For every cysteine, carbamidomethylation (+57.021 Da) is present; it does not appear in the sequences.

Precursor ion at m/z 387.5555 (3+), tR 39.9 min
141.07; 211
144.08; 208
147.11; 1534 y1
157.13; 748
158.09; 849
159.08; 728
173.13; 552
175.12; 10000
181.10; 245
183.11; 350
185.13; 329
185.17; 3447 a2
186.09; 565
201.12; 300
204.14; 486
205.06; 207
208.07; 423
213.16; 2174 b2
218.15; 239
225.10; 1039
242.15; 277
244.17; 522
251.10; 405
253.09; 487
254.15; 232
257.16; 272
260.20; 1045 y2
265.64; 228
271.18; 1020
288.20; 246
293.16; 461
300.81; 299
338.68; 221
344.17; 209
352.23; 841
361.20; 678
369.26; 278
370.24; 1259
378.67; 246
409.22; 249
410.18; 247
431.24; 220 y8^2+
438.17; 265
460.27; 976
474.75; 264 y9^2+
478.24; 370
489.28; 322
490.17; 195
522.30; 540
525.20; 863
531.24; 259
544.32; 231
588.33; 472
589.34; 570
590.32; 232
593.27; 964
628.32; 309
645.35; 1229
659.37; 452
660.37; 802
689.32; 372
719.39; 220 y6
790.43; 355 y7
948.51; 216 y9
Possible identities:
  VLSAADKTN(+0.98)IK (95%)
Modifications: deamidation on N9
Formula: C50H89N13O18
Calculated mass: 1159.6449 Da
Precursor mass error: -0.2 ppm
Intensity explained: 21%
Backbone bonds with an ion: 6 of 10
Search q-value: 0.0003
Order not fixed by the main ion series: V1-L2, D6-N9

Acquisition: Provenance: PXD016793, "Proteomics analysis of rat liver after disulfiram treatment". Sample source (organism): Rattus norvegicus. The sample: strain: Sprague-Dawley; material: liver; treatment: none (standard diet alone); dose: 0 mg/kg body weight; medium: standard diet; time: 12 weeks. The sample was digested using trypsin. Mass spectrometer Q Exactive, fragmentation HCD.